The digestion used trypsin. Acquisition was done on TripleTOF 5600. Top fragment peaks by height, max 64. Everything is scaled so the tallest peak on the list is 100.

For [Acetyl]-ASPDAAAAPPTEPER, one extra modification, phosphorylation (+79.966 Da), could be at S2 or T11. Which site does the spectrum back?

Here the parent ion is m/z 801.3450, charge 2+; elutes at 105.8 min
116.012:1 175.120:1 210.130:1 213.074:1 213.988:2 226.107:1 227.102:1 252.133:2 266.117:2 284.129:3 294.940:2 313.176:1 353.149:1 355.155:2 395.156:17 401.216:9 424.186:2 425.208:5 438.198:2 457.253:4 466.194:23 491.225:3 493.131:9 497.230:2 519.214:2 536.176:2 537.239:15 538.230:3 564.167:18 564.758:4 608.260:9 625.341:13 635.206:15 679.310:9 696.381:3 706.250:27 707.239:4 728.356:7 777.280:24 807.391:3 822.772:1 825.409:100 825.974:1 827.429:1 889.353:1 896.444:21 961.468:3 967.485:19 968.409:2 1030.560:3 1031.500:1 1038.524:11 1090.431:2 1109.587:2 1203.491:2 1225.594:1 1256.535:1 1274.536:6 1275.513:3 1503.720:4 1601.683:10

S2 accounts for b7 at 706.250, b8 at 777.280 and y7 at 825.409, which T11 cannot do. The modification is on S2: [Acetyl]-AS[Phospho]PDAAAAPPTEPER.

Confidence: 99%
Matched peaks: y7 at 825.409, b7 at 706.250, b8 at 777.280, b5-H3PO4 at 466.194, y8 at 896.444, y9 at 967.485, b5 at 564.167, b4-H3PO4 at 395.156, b6 at 635.206, b6-H3PO4 at 537.239, y10 at 1038.524, p at 1601.683, b7-H3PO4 at 608.260, y3 at 401.216, b4 at 493.131, b8-H3PO4 at 679.310, y6 at 728.356, y7-H2O at 807.391, a5 at 536.176, y1 at 175.120, int EP at 227.102